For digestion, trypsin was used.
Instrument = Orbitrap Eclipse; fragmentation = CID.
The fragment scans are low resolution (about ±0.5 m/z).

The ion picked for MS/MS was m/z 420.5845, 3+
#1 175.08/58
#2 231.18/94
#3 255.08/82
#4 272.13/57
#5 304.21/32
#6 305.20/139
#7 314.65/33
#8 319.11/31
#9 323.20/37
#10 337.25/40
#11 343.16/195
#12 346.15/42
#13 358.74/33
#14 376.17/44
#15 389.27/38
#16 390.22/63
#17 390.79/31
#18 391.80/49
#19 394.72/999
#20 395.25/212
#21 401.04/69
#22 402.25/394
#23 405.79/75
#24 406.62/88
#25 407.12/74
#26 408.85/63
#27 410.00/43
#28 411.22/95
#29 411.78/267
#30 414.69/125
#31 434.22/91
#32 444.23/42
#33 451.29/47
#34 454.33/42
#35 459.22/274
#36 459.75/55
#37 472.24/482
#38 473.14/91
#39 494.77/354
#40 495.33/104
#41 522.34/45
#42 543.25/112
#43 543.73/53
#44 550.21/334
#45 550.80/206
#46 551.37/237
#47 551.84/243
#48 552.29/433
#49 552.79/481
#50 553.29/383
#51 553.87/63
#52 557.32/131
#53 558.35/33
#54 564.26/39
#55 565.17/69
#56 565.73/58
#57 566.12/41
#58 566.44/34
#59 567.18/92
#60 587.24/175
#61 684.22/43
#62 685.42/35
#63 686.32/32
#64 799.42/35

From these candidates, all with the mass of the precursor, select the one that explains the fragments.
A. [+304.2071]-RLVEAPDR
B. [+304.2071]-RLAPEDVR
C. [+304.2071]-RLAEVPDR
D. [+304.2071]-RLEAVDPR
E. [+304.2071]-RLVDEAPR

[+304.2071]-RLVDEAPR, listed as E. Tally of matched b and y ions: 8 for A, 7 for B, 6 for C, 8 for D and 13 for E.

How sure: near certain
Marked peaks: 394.72 [b4++], 472.24 [y4], 494.77 [b6++], 459.22 [b5++], 343.16 [y3], 587.24 [y5], 557.32 [b2-NH3], 414.69 [precursor-H2O+++], 543.25 [b7++], 231.18 [b1++], 473.14 [y4 isotope], 255.08 [y2-NH3], 175.08 [y1], 272.13 [y2], 799.42 [y7], 558.35 [b2-NH3 isotope]